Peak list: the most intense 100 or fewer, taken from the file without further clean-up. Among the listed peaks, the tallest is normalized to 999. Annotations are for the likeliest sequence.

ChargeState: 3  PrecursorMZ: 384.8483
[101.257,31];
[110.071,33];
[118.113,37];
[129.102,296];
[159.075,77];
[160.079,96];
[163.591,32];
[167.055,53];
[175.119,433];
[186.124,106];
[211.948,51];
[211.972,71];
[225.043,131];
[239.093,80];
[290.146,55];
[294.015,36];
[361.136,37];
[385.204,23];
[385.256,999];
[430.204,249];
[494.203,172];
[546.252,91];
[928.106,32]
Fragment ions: 159.08 internal TG, 175.12 y1, 186.12 b2, 239.09 y4-NH3²⁺, 290.15 y2, 361.14 internal TGSD, 430.20 y4-CH4SO, 494.20 y4, 546.25 b6
First choice: GKTGSDLGM(ox)DR
Confidence: 99%
PTMs: oxidation on M9
Molecular formula: C44H77N15O19S
Calculated monoisotopic mass: 1151.5241 Da
Error: -0.9 ppm
Share of listed intensity explained: 40%
From protein: Uridylate kinase (pyrH, O31749)
Precursor neutral mass: 1151.523 Da

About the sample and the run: organism=Bacillus subtilis subsp. subtilis str. 168. Experimental condition: strain: 168. The sample was digested using trypsin. Instrument = Q Exactive.